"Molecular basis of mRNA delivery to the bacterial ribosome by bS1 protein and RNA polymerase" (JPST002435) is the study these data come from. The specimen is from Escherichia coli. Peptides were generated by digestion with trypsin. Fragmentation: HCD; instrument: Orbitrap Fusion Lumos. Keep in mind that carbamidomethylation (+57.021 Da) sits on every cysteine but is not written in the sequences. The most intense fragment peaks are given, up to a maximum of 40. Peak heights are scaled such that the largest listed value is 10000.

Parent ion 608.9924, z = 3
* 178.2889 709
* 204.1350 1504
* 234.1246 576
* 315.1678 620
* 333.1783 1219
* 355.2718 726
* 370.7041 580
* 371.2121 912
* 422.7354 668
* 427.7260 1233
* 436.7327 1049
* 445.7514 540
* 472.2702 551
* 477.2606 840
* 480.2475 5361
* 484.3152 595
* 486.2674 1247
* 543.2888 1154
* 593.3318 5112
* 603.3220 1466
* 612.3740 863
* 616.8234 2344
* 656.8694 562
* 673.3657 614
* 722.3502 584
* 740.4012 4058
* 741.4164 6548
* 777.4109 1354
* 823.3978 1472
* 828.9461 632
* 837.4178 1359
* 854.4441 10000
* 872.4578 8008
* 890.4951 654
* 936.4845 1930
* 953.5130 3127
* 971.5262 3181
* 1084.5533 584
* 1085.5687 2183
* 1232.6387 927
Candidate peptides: {"KLLEQEMVNFLFEGK": 0.99}
Formula: C84H133N19O24S; Monoisotopic mass: 1823.9492 Da; From protein: Probable Fe(2+)-trafficking protein (yggX, P0A8P4); Location: 64-78; Taxon: Escherichia coli
Peaks accounted for:
m/z 854.4441: y7
m/z 872.4578: b7
m/z 741.4164: b6
m/z 480.2475: y4
m/z 593.3318: y5
m/z 740.4012: y6
m/z 971.5262: b8
m/z 953.5130: y8
m/z 616.8234: b10++
m/z 1085.5687: b9
m/z 936.4845: y8-NH3
m/z 204.1350: y2
m/z 603.3220: precursor-NH3+++
m/z 837.4178: y7-NH3
m/z 486.2674: b8++
m/z 427.7260: y7++
m/z 333.1783: y3
m/z 543.2888: b9++
m/z 436.7327: b7++
m/z 1232.6387: b10
m/z 371.2121: b6++
m/z 612.3740: b5
m/z 477.2606: y8++
m/z 355.2718: b3
m/z 315.1678: y3-H2O
m/z 673.3657: b11++
m/z 484.3152: b4
m/z 1084.5533: y9
m/z 370.7041: y6++
Probably co-isolated: HALPMINILTFDGDIR (3+, m/z 609.33): y6 722.3502, b7 777.4109, y7 823.3978, b8 890.4951